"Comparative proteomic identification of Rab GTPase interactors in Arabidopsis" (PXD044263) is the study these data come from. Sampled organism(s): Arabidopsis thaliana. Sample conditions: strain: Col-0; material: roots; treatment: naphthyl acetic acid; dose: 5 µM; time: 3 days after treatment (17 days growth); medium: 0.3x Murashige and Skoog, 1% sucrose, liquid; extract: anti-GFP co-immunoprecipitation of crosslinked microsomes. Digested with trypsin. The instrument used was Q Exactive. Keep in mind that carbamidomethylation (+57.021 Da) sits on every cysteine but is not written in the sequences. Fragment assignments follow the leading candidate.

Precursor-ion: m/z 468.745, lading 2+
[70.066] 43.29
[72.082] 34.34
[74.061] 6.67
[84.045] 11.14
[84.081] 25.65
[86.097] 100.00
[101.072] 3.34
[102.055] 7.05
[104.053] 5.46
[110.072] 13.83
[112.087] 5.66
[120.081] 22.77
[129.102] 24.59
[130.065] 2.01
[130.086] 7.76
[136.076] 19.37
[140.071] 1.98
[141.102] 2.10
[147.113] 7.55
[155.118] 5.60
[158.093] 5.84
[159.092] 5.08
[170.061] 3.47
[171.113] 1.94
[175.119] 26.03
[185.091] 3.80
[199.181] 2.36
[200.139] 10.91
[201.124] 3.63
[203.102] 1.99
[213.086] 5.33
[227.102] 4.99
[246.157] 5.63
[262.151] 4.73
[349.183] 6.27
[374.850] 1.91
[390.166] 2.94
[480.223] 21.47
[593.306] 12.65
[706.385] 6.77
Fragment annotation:
175.119	y1 +R
262.151	y2 +S
349.183	y3 +S
480.223	y4 +M
593.306	y5 +I
706.385	y6 +L
158.093	y1-NH3
213.086	b2-H2O
102.055	a1
203.102	a2
74.061	T immonium
84.045	E-H2O immonium
86.097	L/I immonium
104.053	M immonium
112.087	R-NH3 immonium
Leading candidate: ETLIMSSR (confidence 0.99)
PTMs: none | Monoisotopic mass: 935.4746 Da | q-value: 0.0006